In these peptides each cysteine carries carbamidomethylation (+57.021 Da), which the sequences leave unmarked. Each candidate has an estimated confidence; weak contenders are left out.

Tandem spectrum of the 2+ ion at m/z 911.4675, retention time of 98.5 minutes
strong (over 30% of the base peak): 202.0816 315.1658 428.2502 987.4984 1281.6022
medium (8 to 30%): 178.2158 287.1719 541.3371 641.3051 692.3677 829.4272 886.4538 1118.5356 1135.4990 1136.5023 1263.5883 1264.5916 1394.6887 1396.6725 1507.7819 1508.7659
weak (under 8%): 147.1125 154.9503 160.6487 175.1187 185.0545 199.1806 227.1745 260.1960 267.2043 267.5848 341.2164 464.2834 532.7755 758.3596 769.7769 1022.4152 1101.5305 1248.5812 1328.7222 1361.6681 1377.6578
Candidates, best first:
1. SNILIYMTGHGGNGFLK (99%)
Theoretical neutral mass: 1820.9243 Da
Explained intensity: 78%
Backbone bonds with an ion: 12 of 16
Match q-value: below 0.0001
Protein: GPI-anchor transamidase (PIGK, Q92643)
Residues: 155-171
Species: Homo sapiens
Observed mass: 1820.920 Da
Order not shown by the fragments: S1-N2, G11-N13, G14-F15
Labelled peaks: y1 at 147.1125, y2 at 260.1960, y4 at 464.2834, y7 at 692.3677, y8 at 829.4272, y9 at 886.4538, y10 at 987.4984, y11 at 1118.5356, y12 at 1281.6022, y12(2+) at 641.3051, y13 at 1394.6887, y14 at 1507.7819, b2 at 202.0816, b3 at 315.1658, b4 at 428.2502, b5 at 541.3371, y12-H2O at 1263.5883, y13-NH3 at 1377.6578, b2-NH3 at 185.0545, a3 at 287.1719, internal IL-CO at 199.1806, internal IL at 227.1745, internal NIL at 341.2164

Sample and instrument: Sampled organism(s): Homo sapiens. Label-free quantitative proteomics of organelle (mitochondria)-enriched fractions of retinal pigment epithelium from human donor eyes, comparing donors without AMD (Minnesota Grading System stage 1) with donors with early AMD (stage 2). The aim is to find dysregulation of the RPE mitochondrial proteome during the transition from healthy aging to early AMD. Sample conditions: material: retinal pigment epithelium, organelle-enriched fraction; clinical group: early AMD (Minnesota Grading System stage 2). The peptides come from proteins digested with trypsin. Instrument for these spectra: Orbitrap Fusion Lumos.